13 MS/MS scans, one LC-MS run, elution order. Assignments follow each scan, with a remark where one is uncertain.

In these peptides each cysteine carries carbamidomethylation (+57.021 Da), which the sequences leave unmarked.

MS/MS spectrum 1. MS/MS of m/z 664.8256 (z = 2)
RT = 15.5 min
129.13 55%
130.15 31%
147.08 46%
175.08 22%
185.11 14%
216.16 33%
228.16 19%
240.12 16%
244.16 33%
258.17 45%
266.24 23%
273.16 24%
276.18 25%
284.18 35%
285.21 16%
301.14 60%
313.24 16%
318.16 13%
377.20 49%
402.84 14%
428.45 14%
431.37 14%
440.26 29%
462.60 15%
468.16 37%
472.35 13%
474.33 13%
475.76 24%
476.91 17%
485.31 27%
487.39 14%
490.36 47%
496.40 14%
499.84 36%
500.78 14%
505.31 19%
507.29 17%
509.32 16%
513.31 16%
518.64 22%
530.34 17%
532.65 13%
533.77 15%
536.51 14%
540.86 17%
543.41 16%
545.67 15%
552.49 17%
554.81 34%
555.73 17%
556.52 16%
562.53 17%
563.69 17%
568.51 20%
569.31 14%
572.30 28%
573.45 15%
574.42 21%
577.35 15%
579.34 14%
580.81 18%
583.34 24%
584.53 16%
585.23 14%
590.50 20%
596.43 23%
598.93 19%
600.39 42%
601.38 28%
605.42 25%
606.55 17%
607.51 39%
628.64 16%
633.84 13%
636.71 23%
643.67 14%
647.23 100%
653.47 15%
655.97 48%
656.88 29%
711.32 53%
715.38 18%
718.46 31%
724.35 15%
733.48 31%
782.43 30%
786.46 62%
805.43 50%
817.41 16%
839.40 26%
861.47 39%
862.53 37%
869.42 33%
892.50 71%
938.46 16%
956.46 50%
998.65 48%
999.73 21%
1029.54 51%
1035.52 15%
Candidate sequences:
1. N(deam)SQHKQDLTEK | 0.98
Precursor mass error: -0.1 ppm | Bond coverage: 9 of 10
Fragment assignments:
- 129.13: y1-H2O
- 147.08: y1
- 175.08: a2
- 185.11: b2-H2O
- 276.18: y2
- 377.20: y3
- 431.37: y7^2+
- 440.26: a4
- 468.16: b4
- 490.36: y4
- 499.84: y8^2+
- 605.42: y5
- 607.51: y10^2+
- 655.97: parent-H2O^2+
- 715.38: y6-H2O
- 724.35: b6
- 733.48: y6
- 839.40: b7
- 861.47: y7
- 998.65: y8
- 999.73: y8 M+1
- 1035.52: b9-H2O

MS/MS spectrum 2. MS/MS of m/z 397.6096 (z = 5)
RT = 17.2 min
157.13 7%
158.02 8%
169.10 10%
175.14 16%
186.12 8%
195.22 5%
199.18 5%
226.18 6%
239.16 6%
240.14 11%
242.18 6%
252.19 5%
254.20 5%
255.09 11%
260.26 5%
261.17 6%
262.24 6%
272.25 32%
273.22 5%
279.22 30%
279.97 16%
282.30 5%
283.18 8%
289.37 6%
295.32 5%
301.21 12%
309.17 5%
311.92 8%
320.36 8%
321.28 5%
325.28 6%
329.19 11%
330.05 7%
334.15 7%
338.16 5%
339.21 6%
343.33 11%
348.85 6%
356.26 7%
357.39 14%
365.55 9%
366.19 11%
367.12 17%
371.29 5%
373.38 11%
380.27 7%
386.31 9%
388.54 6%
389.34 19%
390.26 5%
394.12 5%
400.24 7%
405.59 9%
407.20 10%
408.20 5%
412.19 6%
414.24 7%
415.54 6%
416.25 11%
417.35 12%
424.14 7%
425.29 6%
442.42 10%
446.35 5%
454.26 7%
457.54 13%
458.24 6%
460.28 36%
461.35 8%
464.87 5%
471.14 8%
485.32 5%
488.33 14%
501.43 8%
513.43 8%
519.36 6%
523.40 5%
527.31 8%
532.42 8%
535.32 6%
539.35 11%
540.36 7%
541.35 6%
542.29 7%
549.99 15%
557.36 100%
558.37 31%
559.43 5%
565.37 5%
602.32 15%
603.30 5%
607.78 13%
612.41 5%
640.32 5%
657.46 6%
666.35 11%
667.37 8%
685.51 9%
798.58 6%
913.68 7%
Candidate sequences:
1. NAQKSNQN(deam)GKDLKPSTPR | 0.85
Precursor mass error: -0.9 ppm | Bond coverage: 11 of 17
Fragment assignments:
- 169.10: b2-NH3
- 175.14: y1
- 186.12: b2
- 254.20: y2-H2O
- 272.25: y2
- 279.22: y5^2+
- 343.33: y6^2+
- 356.26: y3-NH3
- 367.12: y10^3+
- 373.38: y3
- 386.31: b7^2+
- 405.59: y11^3+
- 457.54: y8^2+
- 460.28: y4
- 461.35: y4 M+1
- 539.35: y5-H2O
- 549.99: y10^2+
- 557.36: y5
- 558.37: y5 M+1
- 607.78: y11^2+
- 685.51: y6
- 798.58: y7

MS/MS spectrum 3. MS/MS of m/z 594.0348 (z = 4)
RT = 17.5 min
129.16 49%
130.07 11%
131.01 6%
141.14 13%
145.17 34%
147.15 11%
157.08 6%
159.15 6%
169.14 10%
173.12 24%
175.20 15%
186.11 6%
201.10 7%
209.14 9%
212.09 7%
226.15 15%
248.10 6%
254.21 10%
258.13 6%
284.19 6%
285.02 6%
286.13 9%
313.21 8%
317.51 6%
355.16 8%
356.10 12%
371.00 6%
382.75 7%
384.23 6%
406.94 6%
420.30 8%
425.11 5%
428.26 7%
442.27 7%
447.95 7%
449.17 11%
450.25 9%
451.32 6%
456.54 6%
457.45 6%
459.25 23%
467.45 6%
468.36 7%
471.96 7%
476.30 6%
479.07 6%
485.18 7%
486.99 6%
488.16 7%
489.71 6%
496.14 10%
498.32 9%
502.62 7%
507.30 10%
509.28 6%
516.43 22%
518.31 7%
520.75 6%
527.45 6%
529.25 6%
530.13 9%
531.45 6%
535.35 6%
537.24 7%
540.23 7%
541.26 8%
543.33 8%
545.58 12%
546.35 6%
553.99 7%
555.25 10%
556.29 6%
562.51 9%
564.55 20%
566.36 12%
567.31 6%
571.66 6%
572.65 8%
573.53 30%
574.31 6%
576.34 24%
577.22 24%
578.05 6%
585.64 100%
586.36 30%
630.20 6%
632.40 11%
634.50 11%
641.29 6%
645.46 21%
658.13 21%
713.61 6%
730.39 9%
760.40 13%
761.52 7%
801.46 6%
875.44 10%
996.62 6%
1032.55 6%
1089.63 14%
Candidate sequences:
1. TAEPASDTSAQPKGPEGN(deam)GKGSASK | 0.80
Fragment assignments:
- 129.16: y1-H2O
- 145.17: a2
- 147.15: y1
- 173.12: b2
- 284.19: b3-H2O
- 449.17: y5
- 545.58: y12^2+
- 634.50: y7
- 658.13: y14^2+
- 1032.55: y11
- 1089.63: y12

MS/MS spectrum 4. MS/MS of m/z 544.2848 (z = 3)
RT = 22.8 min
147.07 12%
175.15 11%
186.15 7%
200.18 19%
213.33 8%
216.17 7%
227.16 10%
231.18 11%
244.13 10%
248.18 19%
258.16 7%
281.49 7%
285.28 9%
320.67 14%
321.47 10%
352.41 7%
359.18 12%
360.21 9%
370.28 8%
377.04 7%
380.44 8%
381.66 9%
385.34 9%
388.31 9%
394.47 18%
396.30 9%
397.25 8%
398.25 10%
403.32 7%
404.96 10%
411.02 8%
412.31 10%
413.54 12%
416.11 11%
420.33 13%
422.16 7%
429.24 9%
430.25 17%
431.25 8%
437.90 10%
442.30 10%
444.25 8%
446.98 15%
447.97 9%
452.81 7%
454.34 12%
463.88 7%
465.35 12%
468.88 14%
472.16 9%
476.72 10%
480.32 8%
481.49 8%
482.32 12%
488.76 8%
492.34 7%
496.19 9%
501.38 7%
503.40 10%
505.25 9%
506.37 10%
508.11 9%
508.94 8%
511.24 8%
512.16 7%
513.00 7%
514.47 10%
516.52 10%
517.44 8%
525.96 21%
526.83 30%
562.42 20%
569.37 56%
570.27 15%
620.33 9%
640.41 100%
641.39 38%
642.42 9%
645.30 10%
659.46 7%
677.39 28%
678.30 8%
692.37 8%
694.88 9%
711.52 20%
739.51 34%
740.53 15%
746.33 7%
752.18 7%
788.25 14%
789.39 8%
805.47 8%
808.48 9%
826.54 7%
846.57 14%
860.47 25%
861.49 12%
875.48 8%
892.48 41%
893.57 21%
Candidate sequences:
1. SRPLN(deam)AVSQDGKETK | 0.95
Precursor mass error: +0.2 ppm | Bond coverage: 10 of 14
Fragment assignments:
- 147.07: y1
- 216.17: a2
- 227.16: b2-NH3
- 231.18: y2-NH3
- 244.13: b2
- 248.18: y2
- 285.28: b5^2+
- 370.28: b7^2+
- 403.32: y7^2+
- 446.98: y8^2+
- 454.34: b4
- 562.42: y5
- 569.37: b5
- 570.27: b5 M+1
- 640.41: b6
- 641.39: b6 M+1
- 659.46: y6-H2O
- 677.39: y6
- 678.30: y6 M+1
- 692.37: b13^2+
- 739.51: b7
- 740.53: b7 M+1
- 805.47: y7
- 826.54: b8
- 875.48: y8-NH3
- 892.48: y8
- 893.57: y8 M+1

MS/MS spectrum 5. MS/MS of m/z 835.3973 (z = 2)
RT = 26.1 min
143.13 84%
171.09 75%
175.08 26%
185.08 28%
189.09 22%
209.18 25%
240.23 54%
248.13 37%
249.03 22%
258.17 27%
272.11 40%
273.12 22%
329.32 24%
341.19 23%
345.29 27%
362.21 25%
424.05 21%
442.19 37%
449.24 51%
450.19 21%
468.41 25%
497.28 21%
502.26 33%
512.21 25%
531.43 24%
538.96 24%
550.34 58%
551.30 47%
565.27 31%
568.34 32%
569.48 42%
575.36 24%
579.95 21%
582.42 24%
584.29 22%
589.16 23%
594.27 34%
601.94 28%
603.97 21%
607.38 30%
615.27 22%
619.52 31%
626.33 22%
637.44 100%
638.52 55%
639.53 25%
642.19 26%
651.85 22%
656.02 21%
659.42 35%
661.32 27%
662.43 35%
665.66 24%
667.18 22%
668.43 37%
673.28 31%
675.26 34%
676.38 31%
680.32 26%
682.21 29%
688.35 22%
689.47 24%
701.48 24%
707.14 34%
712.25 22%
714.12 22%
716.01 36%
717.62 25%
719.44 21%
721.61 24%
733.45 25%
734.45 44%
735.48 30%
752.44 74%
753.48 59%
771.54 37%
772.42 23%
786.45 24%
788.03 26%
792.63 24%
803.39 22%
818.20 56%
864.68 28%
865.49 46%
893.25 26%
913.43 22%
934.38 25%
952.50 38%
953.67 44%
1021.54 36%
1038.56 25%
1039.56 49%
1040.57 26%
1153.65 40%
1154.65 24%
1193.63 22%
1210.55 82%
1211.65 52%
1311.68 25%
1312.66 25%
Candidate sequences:
1. GLSTTGNSSLN(deam)STSNTK | 0.90
2. GLSTTGNSSLNSTSN(deam)TK | 0.05
Too few site-determining ions to place the modification firmly.
Precursor mass error: -0.1 ppm | Bond coverage: 14 of 16
Fragment assignments (first sequence):
- 143.13: a2
- 171.09: b2
- 240.23: b3-H2O
- 248.13: y2
- 258.17: b3
- 341.19: b4-H2O
- 362.21: y3
- 442.19: b5-H2O
- 449.24: y4
- 450.19: y4 M+1
- 550.34: y5
- 637.44: y6
- 638.52: y6 M+1
- 707.14: y14^2+
- 752.44: y7
- 865.49: y8
- 952.50: y9
- 1039.56: y10
- 1040.57: y10 M+1
- 1153.65: y11
- 1154.65: y11 M+1
- 1193.63: a13 or y12-NH3
- 1210.55: y12
- 1211.65: y12 M+1
- 1311.68: y13
- 1312.66: y13 M+1

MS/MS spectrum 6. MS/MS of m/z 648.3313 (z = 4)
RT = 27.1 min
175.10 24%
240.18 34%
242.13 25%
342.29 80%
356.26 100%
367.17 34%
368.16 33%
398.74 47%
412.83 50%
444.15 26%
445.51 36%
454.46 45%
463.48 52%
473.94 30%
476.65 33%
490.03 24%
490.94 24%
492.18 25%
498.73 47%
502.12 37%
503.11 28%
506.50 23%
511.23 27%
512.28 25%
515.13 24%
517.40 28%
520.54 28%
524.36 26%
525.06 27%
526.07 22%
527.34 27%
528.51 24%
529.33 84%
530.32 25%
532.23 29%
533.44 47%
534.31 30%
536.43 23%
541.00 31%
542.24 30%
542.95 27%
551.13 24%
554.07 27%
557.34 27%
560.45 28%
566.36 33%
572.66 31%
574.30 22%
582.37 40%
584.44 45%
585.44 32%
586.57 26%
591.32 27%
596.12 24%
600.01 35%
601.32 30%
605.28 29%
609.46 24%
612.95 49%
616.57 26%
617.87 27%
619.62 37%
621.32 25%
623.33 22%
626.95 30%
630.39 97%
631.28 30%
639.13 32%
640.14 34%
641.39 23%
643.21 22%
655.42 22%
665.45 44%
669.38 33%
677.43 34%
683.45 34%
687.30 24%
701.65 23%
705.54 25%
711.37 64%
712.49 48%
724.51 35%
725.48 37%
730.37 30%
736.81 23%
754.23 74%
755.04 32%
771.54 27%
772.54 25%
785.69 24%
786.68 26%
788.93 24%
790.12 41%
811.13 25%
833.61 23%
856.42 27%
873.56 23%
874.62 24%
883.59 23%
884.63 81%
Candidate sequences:
1. SSRENHLTASPGPDQKLNQPGVEK with an M+1 precursor | 0.98
Bond coverage: 12 of 23
Fragment assignments:
- 175.10: b2
- 356.26: b6^2+
- 412.83: b7^2+
- 463.48: b8^2+
- 529.33: y5
- 530.32: y5 M+1
- 574.30: b5
- 619.62: b12^2+
- 705.54: y13^2+
- 711.37: b6
- 725.48: b14^2+
- 754.23: y14^2+
- 771.54: y7
- 883.59: y17^2+
- 884.63: y8

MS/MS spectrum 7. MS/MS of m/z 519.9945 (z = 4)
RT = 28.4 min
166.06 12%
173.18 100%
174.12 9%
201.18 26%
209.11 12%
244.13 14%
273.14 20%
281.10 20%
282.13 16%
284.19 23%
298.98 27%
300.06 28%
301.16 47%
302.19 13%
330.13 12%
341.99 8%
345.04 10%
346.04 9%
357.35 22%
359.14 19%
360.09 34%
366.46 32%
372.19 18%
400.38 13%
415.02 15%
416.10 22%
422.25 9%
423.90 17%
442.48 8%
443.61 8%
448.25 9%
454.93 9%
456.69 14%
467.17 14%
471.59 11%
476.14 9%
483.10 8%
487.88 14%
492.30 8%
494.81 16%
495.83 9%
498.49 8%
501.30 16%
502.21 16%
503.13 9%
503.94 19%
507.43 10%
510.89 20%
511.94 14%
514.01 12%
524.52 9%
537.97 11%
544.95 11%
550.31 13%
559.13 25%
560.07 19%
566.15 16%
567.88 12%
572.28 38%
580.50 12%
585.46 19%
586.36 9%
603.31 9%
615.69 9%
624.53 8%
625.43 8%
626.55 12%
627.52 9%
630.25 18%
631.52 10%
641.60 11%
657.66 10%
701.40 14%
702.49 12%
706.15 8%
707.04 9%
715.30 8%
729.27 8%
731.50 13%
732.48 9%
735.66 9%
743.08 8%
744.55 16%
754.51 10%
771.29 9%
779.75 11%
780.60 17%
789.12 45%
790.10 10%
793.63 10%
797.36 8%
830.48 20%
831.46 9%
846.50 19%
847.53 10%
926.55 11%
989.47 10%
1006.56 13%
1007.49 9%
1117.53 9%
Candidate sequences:
1. TVYHAEEIQCN(deam)GRSFHK | 0.85
Precursor mass error: +0.3 ppm | Bond coverage: 9 of 16
Fragment assignments:
- 173.18: a2
- 201.18: b2
- 284.19: y2
- 366.46: y6^2+
- 501.30: b4
- 503.94: y8^2+
- 567.88: y9^2+
- 572.28: b5 or y14^3+
- 624.53: y10^2+
- 701.40: b6
- 731.50: y6
- 789.12: y13^2+
- 830.48: b7
- 831.46: b7 M+1
- 846.50: y7
- 847.53: y7 M+1
- 1006.56: y8
- 1007.49: y8 M+1

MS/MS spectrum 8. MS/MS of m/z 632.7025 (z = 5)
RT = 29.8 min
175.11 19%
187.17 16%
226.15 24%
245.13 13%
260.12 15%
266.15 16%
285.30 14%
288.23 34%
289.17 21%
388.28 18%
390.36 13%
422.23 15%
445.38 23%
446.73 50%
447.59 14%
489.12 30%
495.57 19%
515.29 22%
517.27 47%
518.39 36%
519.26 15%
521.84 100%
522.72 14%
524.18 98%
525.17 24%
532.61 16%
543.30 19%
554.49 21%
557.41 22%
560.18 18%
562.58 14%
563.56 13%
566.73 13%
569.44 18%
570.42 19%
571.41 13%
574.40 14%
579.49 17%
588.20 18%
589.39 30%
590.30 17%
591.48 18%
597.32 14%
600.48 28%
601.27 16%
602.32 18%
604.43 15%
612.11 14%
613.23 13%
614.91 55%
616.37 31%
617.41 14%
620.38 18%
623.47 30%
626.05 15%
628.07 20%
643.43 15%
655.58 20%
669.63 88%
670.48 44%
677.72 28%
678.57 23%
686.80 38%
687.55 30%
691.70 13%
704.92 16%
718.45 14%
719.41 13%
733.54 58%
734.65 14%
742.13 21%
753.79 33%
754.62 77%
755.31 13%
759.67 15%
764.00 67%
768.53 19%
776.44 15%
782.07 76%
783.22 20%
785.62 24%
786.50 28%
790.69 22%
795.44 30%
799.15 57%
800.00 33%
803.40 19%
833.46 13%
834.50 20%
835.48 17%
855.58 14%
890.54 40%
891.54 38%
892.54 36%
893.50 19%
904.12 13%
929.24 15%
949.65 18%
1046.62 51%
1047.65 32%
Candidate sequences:
1. DGSPGGKGDRGEN(deam)GSPGAPGAPGHPGPPGPVGPSGK | 0.85
Precursor mass error: -0.1 ppm | Bond coverage: 14 of 35
Fragment assignments:
- 260.12: b3
- 388.28: y4
- 445.38: y5
- 521.84: y18^3+
- 557.41: b12^2+
- 614.91: b13^2+
- 643.43: b14^2+
- 669.63: y15^2+
- 686.80: b15^2+
- 733.54: y17^2+
- 764.00: b17^2+
- 782.07: y18^2+
- 795.44: y9
- 799.15: b18^2+
- 949.65: y11
- 1046.62: y12
- 1047.65: y12 M+1

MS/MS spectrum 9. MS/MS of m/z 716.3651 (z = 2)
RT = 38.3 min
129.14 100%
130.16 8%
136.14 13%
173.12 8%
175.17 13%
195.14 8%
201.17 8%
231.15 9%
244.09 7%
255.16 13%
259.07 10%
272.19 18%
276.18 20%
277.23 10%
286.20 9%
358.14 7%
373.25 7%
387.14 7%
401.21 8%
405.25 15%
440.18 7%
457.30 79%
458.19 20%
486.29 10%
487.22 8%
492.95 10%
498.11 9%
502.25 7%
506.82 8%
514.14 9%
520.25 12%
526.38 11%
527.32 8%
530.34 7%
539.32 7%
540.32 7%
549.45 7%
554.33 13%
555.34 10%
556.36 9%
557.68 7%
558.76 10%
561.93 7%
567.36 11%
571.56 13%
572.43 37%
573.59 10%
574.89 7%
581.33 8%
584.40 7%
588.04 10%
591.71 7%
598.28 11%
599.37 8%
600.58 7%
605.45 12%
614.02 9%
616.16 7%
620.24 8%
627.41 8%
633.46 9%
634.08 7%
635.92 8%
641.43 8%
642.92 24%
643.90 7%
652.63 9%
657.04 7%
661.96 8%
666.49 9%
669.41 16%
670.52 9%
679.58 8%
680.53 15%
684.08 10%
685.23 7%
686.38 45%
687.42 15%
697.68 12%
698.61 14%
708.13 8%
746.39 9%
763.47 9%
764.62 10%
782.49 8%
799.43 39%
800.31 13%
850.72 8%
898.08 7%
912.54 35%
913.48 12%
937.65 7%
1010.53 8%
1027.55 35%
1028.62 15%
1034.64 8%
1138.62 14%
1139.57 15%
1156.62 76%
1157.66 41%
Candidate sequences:
1. FKEDLLNN(deam)GQPR | 0.85
2. FKEDLLNNGQ(deam)PR | 0.10
Too few site-determining ions to place the modification firmly.
Precursor mass error: +0.2 ppm | Bond coverage: 10 of 11
Fragment assignments (first sequence):
- 175.17: y1
- 255.16: y2-NH3
- 272.19: y2
- 276.18: b2
- 387.14: b3-H2O
- 405.25: b3
- 440.18: y4-NH3
- 457.30: y4
- 458.19: y4 M+1
- 502.25: b4-H2O
- 520.25: b4
- 554.33: y5-H2O
- 572.43: y5
- 573.59: y5 M+1
- 605.45: a5
- 633.46: b5
- 642.92: y11^2+
- 686.38: y6
- 687.42: y6 M+1
- 746.39: b6
- 799.43: y7
- 800.31: y7 M+1
- 912.54: y8
- 913.48: y8 M+1
- 1010.53: y9-NH3
- 1027.55: y9
- 1028.62: y9 M+1
- 1138.62: y10-H2O
- 1139.57: y10-NH3
- 1156.62: y10
- 1157.66: y10 M+1

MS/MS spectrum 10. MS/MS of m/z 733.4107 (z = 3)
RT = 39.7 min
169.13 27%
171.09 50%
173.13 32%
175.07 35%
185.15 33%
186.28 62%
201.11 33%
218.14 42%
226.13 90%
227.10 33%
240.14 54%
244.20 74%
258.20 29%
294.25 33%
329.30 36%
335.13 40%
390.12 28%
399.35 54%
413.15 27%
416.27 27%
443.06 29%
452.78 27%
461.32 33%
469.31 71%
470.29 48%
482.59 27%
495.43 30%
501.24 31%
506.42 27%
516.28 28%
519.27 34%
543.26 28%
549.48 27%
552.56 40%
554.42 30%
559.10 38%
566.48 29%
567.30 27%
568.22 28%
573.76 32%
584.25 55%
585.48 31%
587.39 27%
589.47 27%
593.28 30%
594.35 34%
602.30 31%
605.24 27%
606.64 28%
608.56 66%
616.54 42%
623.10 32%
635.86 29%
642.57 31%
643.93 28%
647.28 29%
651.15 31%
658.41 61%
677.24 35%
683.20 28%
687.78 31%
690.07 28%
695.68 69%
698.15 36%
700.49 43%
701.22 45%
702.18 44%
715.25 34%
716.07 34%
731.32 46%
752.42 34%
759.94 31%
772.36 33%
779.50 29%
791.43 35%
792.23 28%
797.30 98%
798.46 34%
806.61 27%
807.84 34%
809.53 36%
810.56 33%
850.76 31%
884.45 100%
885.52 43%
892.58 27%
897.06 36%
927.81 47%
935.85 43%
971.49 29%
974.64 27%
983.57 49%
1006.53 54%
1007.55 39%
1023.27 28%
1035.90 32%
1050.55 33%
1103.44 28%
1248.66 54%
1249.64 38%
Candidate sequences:
1. KEASPAPKPPVLVSPSGSPQPK | 0.99
Precursor mass error: -0.2 ppm | Bond coverage: 13 of 21
Fragment assignments:
- 244.20: y2
- 258.20: b2
- 329.30: b3
- 416.27: b4
- 469.31: y4
- 584.25: b6
- 608.56: b12^2+
- 647.28: y13^2+
- 695.68: y14^2+
- 700.49: y7
- 779.50: y8-H2O
- 797.30: y8
- 798.46: y8 M+1
- 809.53: b8
- 884.45: y9
- 885.52: y9 M+1
- 935.85: y19^2+
- 971.49: y20^2+
- 983.57: y10
- 1035.90: y21^2+

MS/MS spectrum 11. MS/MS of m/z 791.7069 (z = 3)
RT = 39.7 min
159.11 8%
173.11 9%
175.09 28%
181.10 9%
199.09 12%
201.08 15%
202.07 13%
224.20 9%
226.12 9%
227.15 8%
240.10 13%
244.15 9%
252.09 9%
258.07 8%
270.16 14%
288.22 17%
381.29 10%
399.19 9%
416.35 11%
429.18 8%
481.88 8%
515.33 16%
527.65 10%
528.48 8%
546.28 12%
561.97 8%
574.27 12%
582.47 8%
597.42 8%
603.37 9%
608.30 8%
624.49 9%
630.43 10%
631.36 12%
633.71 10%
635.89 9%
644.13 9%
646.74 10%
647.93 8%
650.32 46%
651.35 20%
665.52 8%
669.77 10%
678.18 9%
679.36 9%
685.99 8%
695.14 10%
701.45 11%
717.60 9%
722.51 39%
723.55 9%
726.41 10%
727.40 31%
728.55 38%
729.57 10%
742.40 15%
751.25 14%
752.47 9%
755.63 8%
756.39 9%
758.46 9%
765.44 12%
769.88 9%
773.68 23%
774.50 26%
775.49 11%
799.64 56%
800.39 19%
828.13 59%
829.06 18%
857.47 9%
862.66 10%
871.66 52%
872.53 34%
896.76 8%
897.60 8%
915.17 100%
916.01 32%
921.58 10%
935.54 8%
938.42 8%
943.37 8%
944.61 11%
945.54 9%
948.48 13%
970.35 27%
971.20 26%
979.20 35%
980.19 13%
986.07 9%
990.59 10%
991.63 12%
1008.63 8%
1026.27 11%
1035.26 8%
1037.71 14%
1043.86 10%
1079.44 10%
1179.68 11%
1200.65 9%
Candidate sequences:
1. ESAEQSSGPGPSLRPQN(deam)STTWR | 0.95
Precursor mass error: -0.2 ppm | Bond coverage: 11 of 21
Fragment assignments:
- 159.11: immonium W
- 175.09: y1
- 199.09: b2-H2O
- 270.16: b3-H2O
- 288.22: b3
- 399.19: b4-H2O
- 481.88: y12^3+
- 650.32: y5
- 651.35: y5 M+1
- 722.51: y12^2+
- 765.44: y6
- 799.64: y14^2+
- 828.13: y15^2+
- 862.66: b17^2+ or y16-H2O^2+
- 871.66: y16^2+
- 915.17: y17^2+
- 979.20: y18^2+
- 990.59: y8

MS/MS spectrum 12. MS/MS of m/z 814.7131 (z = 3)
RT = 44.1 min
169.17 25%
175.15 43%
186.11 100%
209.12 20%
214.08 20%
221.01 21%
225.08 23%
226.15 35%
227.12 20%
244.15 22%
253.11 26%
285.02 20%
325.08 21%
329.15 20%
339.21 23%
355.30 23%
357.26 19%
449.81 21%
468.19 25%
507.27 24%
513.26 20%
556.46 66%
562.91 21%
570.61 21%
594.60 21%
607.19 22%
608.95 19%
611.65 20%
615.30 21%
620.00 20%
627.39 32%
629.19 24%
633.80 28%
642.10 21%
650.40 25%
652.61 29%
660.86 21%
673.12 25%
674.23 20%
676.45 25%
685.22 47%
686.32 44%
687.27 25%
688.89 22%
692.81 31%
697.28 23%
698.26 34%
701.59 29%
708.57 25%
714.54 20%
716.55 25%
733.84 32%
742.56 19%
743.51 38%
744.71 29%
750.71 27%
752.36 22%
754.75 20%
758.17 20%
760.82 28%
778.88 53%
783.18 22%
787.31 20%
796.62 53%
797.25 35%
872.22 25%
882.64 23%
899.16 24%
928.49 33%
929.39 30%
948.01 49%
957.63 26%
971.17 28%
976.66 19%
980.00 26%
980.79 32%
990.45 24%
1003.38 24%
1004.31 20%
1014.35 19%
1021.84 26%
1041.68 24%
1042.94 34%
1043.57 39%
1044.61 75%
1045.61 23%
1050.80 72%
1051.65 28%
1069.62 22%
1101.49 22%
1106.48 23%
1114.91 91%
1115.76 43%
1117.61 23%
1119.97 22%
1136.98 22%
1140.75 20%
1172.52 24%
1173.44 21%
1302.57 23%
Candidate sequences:
1. NVKGIRDDIEEEDDQEAYFR with an M+1 precursor | 0.98
Bond coverage: 10 of 19
Fragment assignments:
- 175.15: y1
- 186.11: a2
- 214.08: b2
- 449.81: b8^2+
- 556.46: y4
- 650.40: b6-H2O
- 685.22: y5
- 743.51: y18^3+
- 928.49: y7
- 1043.57: y8
- 1050.80: y17^2+
- 1114.91: y18^2+
- 1140.75: b10
- 1172.52: y9
- 1173.44: y9 M+1

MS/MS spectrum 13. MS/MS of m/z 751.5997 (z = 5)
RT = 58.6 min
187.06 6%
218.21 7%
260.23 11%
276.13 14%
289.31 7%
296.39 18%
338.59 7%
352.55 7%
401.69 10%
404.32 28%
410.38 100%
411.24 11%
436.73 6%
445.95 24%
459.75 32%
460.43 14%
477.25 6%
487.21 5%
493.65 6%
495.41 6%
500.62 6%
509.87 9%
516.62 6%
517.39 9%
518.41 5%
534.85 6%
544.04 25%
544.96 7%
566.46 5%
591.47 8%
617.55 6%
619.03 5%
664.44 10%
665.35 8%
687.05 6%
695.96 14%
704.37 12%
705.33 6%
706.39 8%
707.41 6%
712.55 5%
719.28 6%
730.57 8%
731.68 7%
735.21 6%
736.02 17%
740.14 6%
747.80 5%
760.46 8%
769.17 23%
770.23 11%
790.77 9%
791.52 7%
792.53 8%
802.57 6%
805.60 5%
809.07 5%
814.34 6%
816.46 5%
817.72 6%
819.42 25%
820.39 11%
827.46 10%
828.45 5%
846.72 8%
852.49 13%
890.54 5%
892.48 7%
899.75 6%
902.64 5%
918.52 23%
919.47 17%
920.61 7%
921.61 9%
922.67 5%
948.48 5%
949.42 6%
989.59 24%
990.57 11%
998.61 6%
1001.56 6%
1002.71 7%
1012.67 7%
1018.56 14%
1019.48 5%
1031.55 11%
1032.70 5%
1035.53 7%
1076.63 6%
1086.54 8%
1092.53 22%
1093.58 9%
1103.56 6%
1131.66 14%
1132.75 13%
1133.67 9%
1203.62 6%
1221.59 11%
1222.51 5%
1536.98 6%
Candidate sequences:
1. FKKPGSKNFQNIFPPSATLHLSNIPPSVSEDDLK with an M+1 precursor | 0.85
2. FKKPGSKN(deam)FQNIFPPSATLHLSNIPPSVSEDDLK | 0.10
The 1 Da shift has two readings: isotope or deamidation.
Bond coverage: 11 of 33
Fragment assignments (first sequence):
- 260.23: y2
- 276.13: b2
- 404.32: b3
- 495.41: y9^2+
- 544.04: y10^2+
- 664.44: b18^3+
- 706.39: y6
- 769.17: b13^2+
- 805.60: y7
- 852.49: b23^3+
- 892.48: y8
- 989.59: y9
- 990.57: y9 M+1
- 1086.54: y10
- 1536.98: b13

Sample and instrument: Source species: Mus musculus. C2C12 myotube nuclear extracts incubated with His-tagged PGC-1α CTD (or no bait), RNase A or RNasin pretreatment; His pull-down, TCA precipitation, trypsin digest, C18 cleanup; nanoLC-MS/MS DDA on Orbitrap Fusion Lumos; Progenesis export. The enzyme used for digestion was trypsin. MS2 resolution: low (0.5 m/z tolerance).